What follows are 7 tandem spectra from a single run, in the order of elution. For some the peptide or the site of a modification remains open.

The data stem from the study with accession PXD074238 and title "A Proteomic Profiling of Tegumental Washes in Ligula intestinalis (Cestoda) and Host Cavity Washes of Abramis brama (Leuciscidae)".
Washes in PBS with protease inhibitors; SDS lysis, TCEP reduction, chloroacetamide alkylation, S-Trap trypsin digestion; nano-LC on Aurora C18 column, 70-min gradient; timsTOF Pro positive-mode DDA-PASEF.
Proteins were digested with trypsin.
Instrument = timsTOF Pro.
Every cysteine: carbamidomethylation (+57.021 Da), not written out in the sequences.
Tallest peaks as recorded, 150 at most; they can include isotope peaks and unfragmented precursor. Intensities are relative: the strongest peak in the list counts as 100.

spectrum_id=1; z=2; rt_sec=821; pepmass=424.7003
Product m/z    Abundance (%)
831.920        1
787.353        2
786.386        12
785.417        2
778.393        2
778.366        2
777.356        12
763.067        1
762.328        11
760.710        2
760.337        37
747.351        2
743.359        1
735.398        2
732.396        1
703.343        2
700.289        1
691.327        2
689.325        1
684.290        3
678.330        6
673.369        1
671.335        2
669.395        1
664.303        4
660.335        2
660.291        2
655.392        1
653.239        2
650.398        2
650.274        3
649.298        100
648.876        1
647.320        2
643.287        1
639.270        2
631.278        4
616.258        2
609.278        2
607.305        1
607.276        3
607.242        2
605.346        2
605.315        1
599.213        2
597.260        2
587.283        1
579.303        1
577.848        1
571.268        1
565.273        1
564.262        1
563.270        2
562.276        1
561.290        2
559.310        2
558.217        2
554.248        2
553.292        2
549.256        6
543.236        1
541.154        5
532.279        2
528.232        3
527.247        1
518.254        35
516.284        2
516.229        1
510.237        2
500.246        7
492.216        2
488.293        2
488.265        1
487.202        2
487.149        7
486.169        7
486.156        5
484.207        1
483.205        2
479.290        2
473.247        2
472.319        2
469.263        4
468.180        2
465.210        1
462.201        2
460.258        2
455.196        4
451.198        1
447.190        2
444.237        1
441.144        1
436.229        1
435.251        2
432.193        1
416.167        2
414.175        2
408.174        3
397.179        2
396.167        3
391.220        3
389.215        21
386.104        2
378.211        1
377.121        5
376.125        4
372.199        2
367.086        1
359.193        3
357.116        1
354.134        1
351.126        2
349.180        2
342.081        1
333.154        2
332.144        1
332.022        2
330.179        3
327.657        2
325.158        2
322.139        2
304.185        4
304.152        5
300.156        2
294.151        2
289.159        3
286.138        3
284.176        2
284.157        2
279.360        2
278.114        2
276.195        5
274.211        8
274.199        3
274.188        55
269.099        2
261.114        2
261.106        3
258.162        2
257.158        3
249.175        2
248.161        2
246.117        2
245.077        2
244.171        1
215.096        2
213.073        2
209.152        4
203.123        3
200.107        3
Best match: AQMEDVR
Match confidence: 0.90
Molecular formula: C33H57N11O13S
Intensity explained: 45%
Peak assignments:
* 245.077 = int. ED
* 257.158 = y2-NH3
* 274.188 = y2
* 389.215 = y3
* 500.246 = y4-H2O
* 518.254 = y4
* 649.298 = y5
* 760.337 = y6-NH3
* 777.356 = y6
* 778.366 = y6 M+1

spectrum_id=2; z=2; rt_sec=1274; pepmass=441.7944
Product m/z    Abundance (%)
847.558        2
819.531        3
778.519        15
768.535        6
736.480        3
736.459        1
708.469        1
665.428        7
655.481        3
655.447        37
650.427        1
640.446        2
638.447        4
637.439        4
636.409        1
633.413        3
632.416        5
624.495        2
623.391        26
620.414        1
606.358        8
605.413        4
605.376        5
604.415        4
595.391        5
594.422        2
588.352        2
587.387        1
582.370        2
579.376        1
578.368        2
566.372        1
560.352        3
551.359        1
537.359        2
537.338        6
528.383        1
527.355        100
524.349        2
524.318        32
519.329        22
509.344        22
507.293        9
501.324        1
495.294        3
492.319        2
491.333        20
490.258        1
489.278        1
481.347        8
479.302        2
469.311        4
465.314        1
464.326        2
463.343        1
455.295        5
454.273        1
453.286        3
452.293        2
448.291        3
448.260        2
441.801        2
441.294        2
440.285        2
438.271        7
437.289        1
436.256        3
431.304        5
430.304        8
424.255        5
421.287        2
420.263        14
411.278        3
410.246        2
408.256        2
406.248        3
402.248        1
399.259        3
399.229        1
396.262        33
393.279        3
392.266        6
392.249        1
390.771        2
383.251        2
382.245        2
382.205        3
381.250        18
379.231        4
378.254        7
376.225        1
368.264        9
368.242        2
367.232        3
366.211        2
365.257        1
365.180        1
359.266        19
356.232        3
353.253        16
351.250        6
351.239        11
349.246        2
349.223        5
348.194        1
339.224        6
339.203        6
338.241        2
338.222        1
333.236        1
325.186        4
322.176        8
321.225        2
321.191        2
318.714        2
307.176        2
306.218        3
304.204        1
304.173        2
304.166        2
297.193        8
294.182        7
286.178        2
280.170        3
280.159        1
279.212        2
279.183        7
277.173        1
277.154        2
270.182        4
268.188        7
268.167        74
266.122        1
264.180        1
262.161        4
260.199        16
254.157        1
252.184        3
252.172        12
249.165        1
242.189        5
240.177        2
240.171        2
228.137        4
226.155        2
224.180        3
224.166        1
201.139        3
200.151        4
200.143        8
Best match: NLKPAVIK
Match confidence: 0.98
Molecular formula: C41H75N11O10
Intensity explained: 50%
Peak assignments:
* 200.143 = a2
* 228.137 = b2
* 242.189 = y2-H2O
* 260.199 = y2
* 264.180 = y5^2+
* 268.167 = int. PAV
* 297.193 = int. KPA
* 338.222 = b3-H2O
* 339.203 = b3-NH3
* 356.232 = b3
* 359.266 = y3
* 381.250 = int. PAVI
* 396.262 = int. KPAV
* 430.304 = y4
* 431.304 = y4 M+1
* 436.256 = b4-NH3
* 453.286 = b4
* 507.293 = b5-NH3
* 524.318 = b5
* 527.355 = y5
* 595.391 = a6
* 605.376 = b6-H2O
* 606.358 = b6-NH3
* 623.391 = b6
* 655.447 = y6
* 736.480 = b7
* 768.535 = y7

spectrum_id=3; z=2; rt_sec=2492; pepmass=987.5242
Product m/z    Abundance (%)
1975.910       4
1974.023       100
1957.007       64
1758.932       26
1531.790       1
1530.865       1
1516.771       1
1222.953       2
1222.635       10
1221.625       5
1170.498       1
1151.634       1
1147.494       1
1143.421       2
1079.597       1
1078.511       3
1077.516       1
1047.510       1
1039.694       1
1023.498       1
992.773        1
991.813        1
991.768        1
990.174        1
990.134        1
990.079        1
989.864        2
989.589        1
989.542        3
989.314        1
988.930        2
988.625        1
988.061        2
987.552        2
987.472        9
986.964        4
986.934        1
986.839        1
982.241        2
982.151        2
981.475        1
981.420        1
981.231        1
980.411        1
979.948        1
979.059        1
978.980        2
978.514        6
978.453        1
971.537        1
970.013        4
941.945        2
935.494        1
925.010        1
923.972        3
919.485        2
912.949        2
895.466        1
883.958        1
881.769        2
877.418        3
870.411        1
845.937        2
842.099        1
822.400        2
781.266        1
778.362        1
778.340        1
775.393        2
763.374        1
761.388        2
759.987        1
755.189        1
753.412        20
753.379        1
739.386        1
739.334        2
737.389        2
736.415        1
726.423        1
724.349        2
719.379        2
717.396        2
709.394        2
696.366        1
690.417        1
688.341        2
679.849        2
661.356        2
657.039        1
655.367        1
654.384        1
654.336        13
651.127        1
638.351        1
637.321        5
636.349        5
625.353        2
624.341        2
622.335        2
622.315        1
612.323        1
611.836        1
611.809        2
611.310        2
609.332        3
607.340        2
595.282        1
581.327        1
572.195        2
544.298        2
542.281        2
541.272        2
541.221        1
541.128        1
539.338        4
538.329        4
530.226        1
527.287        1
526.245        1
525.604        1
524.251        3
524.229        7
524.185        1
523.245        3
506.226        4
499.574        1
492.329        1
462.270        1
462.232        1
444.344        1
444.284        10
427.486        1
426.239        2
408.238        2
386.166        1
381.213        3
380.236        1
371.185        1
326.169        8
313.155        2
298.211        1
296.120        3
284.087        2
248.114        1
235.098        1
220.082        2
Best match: QSPIDIVPTQAQHDPSLK
Match confidence: 0.98
Molecular formula: C86H140N24O29
Intensity explained: 45%
Peak assignments:
* 296.120 = b3-NH3
* 313.155 = b3
* 426.239 = b4
* 444.284 = y4
* 523.245 = b5-H2O
* 524.229 = b5-NH3
* 541.272 = b5
* 611.310 = y11^2+
* 611.809 = y11^2+ M+1
* 636.349 = b6-H2O
* 637.321 = b6-NH3
* 654.336 = b6
* 696.366 = y6
* 717.396 = y13^2+
* 753.412 = b7
* 895.466 = y8
* 978.514 = parent-H2O^2+
* 1079.597 = b10
* 1221.625 = y11
* 1531.790 = y14-NH3
* 1758.932 = y16
* 1974.023 = parent

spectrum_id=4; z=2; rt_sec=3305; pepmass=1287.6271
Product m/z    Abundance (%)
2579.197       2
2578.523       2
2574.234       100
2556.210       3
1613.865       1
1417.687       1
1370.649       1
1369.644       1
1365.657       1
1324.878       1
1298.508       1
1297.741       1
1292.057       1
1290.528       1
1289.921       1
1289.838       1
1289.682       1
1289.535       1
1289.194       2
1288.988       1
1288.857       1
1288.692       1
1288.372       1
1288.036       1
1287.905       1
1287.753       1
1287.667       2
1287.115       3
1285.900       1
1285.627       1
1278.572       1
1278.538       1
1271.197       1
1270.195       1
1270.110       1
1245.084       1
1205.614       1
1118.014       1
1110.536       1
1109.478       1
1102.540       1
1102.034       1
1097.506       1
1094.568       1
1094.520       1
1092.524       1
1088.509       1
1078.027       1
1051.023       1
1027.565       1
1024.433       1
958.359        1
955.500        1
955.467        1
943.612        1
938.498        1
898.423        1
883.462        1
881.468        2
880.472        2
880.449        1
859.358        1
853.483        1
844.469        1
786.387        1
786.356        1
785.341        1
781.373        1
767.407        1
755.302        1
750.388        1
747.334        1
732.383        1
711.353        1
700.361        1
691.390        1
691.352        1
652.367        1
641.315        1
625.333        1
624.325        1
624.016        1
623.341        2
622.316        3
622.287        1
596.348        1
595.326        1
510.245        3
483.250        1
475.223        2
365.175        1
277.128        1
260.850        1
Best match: VSWHLSGLGSETDIHGLYFEGNR
Match confidence: 0.60
Peak assignments:
* 475.223 = y4
* 510.245 = b4
* 622.287 = y5
* 623.341 = b5
* 711.353 = y12^2+
* 880.449 = y7-H2O
* 880.472 = b8
* 881.468 = b8 M+1
* 955.467 = y8
* 1092.524 = y9
* 1205.614 = y10
* 1369.644 = b13
* 1370.649 = b13 M+1
* 2574.234 = parent

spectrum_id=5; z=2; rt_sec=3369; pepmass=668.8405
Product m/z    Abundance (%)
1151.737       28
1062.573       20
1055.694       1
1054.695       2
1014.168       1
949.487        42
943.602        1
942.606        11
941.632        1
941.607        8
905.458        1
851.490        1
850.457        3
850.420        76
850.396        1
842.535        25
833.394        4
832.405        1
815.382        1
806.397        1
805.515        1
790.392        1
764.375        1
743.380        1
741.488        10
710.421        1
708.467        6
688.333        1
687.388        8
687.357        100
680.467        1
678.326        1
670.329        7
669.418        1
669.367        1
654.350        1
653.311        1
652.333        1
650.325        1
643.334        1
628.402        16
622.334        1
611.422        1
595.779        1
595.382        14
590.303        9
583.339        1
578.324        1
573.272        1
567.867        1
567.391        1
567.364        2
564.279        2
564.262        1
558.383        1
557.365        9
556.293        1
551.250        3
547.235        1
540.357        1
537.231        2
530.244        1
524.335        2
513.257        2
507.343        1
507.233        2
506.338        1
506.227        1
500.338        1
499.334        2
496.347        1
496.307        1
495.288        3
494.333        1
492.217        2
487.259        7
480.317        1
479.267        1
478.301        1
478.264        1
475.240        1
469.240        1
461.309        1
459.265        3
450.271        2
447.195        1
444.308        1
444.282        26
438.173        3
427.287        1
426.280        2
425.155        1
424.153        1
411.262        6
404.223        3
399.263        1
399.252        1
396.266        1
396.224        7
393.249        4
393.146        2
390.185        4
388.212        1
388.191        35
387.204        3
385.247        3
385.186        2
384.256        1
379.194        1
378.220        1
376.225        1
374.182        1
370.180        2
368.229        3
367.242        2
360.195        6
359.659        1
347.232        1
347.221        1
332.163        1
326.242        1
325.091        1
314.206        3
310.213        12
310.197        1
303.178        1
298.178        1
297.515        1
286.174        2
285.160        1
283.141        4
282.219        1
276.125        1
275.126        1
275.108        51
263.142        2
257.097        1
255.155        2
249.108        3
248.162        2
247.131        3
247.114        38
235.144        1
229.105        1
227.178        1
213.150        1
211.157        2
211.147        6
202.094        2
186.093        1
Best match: no reliable match

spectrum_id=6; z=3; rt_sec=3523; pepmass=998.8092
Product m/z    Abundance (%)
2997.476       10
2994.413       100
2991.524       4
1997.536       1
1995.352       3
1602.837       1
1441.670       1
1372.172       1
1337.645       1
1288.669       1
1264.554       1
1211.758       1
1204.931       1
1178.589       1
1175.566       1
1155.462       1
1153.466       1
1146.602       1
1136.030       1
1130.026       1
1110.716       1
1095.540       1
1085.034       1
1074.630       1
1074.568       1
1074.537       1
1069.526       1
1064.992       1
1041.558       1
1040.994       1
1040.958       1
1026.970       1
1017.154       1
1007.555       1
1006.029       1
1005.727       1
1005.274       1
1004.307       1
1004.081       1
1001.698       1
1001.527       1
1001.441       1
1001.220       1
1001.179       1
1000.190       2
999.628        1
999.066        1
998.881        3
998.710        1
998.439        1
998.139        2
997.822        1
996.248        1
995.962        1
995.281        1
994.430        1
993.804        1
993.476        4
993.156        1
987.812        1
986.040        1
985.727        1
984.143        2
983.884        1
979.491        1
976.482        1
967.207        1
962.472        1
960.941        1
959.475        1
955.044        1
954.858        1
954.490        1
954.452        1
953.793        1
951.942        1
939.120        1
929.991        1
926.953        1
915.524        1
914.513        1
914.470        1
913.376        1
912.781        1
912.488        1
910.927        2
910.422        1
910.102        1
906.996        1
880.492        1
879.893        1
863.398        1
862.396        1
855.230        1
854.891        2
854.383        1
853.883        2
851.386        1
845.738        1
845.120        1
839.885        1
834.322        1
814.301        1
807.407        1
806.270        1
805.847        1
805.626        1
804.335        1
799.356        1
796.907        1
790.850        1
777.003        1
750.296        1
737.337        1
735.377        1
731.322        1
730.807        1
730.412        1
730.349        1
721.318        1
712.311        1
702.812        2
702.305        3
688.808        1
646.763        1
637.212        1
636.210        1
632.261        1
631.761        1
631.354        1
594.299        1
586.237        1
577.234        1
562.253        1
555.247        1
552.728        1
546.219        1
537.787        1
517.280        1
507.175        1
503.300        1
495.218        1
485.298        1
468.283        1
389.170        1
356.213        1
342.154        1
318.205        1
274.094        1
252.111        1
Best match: HNHGFMWNEHLGFVLTCPSNLGTGLR
Match confidence: 0.60
Peak assignments:
* 252.111 = b2
* 389.170 = b3
* 503.300 = y5
* 577.234 = b9^2+
* 702.305 = b11^2+
* 702.812 = b11^2+ M+1
* 730.412 = y7
* 730.807 = b12^2+
* 853.883 = b14^2+
* 854.383 = b14^2+ M+1
* 910.422 = b15^2+
* 910.927 = b15^2+ M+1
* 912.488 = y17-H2O^2+
* 914.513 = y9
* 951.942 = b16-H2O^2+
* 960.941 = b16^2+
* 993.156 = parent-NH3^3+
* 1040.958 = b17^2+
* 1074.537 = y10
* 1153.466 = b9
* 1175.566 = y11
* 1288.669 = y12
* 1372.172 = y24^2+
* 2994.413 = parent

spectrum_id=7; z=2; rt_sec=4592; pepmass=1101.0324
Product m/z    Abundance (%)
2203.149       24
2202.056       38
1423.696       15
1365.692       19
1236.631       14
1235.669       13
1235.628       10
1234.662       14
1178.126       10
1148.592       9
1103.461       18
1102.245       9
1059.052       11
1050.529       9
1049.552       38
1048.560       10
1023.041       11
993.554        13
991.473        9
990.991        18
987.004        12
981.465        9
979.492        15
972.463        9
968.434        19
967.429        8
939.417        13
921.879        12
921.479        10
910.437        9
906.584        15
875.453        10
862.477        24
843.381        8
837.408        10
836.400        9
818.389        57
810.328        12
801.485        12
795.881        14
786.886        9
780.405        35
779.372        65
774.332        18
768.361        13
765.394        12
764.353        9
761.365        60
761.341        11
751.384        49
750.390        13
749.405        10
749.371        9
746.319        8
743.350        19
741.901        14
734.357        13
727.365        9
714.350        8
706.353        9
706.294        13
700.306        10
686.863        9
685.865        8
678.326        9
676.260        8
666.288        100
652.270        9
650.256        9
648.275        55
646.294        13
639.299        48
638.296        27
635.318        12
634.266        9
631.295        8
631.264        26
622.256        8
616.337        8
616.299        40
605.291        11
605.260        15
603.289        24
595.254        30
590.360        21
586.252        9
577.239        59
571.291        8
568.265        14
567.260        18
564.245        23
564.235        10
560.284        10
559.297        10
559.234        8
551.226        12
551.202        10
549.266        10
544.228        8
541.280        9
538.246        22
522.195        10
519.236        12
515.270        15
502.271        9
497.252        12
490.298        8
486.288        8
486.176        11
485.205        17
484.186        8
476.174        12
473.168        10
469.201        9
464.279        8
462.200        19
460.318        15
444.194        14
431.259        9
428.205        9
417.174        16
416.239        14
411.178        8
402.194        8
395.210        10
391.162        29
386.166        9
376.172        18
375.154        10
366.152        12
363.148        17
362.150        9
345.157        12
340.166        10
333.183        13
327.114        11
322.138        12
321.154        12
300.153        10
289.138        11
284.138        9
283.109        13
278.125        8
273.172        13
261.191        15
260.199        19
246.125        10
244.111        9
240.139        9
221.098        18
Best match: GYTSWAIGMSVADLCESILK
Match confidence: 0.90
Molecular formula: C97H153N23O31S2
Intensity explained: 31%
Peak assignments:
* 260.199 = y2
* 322.138 = b3
* 345.157 = int. SWA
* 391.162 = b4-H2O
* 460.318 = y4
* 567.260 = a5
* 577.239 = b5-H2O
* 595.254 = b5
* 638.296 = a6
* 648.275 = b6-H2O
* 666.288 = b6
* 751.384 = a7
* 761.365 = b7-H2O
* 779.372 = b7
* 818.389 = b8-H2O
* 836.400 = b8
* 862.477 = y7
* 967.429 = b9
* 990.991 = y18^2+
* 1048.560 = y9
* 1234.662 = y11
* 1235.669 = y11 M+1
* 1365.692 = y12